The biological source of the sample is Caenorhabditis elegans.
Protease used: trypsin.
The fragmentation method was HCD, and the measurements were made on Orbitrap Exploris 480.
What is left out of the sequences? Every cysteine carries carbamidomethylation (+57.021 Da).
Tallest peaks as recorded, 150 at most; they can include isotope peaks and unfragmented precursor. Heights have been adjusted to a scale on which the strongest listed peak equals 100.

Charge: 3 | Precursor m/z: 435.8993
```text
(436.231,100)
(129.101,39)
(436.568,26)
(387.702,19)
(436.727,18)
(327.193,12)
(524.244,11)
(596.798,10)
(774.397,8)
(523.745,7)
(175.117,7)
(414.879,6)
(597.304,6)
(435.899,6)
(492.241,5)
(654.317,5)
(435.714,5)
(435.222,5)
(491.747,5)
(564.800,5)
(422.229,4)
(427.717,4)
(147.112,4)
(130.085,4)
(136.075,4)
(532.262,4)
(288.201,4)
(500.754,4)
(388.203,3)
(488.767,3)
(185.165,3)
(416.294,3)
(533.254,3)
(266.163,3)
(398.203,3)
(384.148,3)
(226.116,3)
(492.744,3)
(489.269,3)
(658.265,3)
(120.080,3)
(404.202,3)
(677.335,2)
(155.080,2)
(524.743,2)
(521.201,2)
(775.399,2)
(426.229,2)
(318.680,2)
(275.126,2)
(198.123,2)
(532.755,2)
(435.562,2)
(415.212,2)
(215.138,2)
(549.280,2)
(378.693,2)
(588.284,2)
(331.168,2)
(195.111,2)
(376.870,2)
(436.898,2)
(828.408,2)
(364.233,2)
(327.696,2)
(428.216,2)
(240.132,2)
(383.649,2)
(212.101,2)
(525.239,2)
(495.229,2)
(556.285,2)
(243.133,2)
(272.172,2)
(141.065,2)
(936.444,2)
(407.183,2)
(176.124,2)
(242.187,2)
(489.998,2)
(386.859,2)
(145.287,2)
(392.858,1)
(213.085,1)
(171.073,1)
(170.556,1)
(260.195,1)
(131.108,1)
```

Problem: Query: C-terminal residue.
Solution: Arginine, i.e. R.

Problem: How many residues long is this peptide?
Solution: It contains 10 residues.

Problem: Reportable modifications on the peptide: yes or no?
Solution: Yes. Mods: oxidation on M5.

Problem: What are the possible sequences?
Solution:
1. IKQEM[Oxidation]EDKLR, 99%

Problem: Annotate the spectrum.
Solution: 524.24 y8-NH3++ | 596.80 y9++ | 523.75 y8-H2O++ | 175.12 y1 | 597.30 y9++ 13C | 435.90 prec+++ | 564.80 y9-CH4SO++ | 288.20 y2 | 500.75 y8-CH4SO++ | 416.29 y3 | 533.25 y8++ 13C | 266.16 y4++ | 398.20 y9+++ | 404.20 y6++ | 524.74 y8-NH3++ 13C | 532.76 y8++ | 588.28 y9-NH3++ | 936.44 y7 | 242.19 b2